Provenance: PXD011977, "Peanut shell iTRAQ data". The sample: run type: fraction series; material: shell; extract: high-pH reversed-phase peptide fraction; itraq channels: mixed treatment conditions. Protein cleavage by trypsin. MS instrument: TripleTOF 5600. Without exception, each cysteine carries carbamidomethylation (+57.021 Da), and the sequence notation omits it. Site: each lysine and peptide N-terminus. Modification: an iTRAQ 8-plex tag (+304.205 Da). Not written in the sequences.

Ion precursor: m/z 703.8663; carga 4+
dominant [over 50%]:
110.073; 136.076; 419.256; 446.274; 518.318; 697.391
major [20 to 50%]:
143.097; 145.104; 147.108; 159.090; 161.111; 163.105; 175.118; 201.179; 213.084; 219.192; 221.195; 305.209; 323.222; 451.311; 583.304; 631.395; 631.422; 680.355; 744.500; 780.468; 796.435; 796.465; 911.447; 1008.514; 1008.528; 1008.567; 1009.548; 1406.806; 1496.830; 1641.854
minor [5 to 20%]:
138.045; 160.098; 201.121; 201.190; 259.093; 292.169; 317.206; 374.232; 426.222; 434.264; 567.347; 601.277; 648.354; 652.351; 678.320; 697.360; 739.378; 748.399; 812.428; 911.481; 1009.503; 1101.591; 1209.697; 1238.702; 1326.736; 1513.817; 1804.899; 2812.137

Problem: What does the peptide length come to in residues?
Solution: Its length is 22 residues.

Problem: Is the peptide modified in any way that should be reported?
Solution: No, nothing to report.

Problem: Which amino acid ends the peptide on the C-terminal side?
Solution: R, arginine.

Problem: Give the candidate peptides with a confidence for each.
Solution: NVIIWGNHSSTQYPDVNHATVR
Estimated probability: 99%

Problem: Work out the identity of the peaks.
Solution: {"110.073": "imm H", "136.076": "imm Y", "159.090": "imm W", "175.118": "y1", "292.169": "y5++", "419.256": "b1", "446.274": "y4", "518.318": "b2", "680.355": "y6-NH3", "744.500": "b4", "748.399": "b11-H2O++", "796.435": "y7", "812.428": "b12-H2O++", "911.481": "y8", "1008.528": "y9", "1238.702": "b8", "1513.817": "b11", "1641.854": "b12", "1804.899": "b13"}

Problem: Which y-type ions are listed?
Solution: y1, y4, y5, y7, y8 and y9.